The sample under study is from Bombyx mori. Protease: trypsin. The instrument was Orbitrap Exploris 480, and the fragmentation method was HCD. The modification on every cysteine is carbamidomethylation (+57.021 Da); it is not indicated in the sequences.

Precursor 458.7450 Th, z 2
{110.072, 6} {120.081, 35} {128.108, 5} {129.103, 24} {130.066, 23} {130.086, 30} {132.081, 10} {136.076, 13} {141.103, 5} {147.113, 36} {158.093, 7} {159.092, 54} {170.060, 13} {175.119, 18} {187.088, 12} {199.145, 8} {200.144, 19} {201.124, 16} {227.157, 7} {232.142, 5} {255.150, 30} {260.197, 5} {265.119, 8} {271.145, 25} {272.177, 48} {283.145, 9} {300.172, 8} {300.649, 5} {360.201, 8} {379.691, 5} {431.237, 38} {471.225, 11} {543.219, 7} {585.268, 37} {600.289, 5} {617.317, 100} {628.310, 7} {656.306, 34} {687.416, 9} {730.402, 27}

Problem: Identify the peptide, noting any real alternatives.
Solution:
- WLWAQGR | secure, 99%

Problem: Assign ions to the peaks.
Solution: 617.317 (y5), 159.092 (imm(W)), 272.177 (a2), 431.237 (y4), 730.402 (y6), 175.119 (y1), 360.201 (y3), 300.172 (b2), 158.093 (y1-NH3), 600.289 (y5-NH3), 232.142 (y2), 300.649 (y5-NH3++)

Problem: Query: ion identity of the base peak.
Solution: That peak, m/z 617.317, is y5: the last 5 residues (WAQGR), charge 1+.

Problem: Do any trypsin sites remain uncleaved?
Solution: None were missed.

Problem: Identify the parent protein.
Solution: Major facilitator superfamily (MFS) profile domain-containing protein (A0A8R2R3Z8), residues 267 to 273 (not unique: other genes encoding it, 1).